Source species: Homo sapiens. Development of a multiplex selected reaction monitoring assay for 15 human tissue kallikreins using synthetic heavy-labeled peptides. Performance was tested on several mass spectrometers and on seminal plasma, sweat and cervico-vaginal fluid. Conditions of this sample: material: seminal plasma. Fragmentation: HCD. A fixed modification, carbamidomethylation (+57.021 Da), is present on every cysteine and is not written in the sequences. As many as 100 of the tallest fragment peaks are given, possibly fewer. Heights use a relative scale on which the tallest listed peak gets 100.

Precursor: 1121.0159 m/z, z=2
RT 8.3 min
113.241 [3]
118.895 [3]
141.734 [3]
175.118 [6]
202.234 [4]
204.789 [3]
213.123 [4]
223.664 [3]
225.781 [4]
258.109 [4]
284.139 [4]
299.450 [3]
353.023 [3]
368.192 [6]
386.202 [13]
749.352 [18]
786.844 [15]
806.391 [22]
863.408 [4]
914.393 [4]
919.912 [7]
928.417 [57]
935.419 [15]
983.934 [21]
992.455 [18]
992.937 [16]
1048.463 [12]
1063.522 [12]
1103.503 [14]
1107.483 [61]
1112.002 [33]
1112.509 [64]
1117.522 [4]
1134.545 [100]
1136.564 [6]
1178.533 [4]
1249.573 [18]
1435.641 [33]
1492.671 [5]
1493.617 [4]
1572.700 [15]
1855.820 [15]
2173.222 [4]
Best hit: KQEPWHGEN(deam)AKGESGQSTNR (confidence 99%)
PTMs: deamidation on N9
Precursor mass error: -1.5 ppm
Source protein: Semenogelin-1 (SEMG1, P04279)
Observed mass: 2240.017 Da
Residues the ladder does not order: K1-Q2, P4-W5, G12-E13, S14-N19
Marked peaks:
m/z 175.12: y1
m/z 258.11: int(QE)
m/z 284.14: int(PW)
m/z 368.19: b3-H2O
m/z 386.20: b3
m/z 749.35: y7
m/z 786.84: y15++
m/z 806.39: b6
m/z 863.41: b7
m/z 919.91: y17-NH3++
m/z 928.42: y17++
m/z 935.42: y9
m/z 983.93: y18-H2O++
m/z 992.46: b8
m/z 992.94: y18++
m/z 1048.46: y19-NH3++
m/z 1063.52: y10
m/z 1107.48: b9
m/z 1112.00: precursor-H2O++
m/z 1112.51: precursor-NH3++
m/z 1117.52: y11-NH3
m/z 1134.55: y11
m/z 1178.53: b10
m/z 1249.57: y12
m/z 1435.64: y14
m/z 1492.67: b13
m/z 1572.70: y15
m/z 1855.82: y17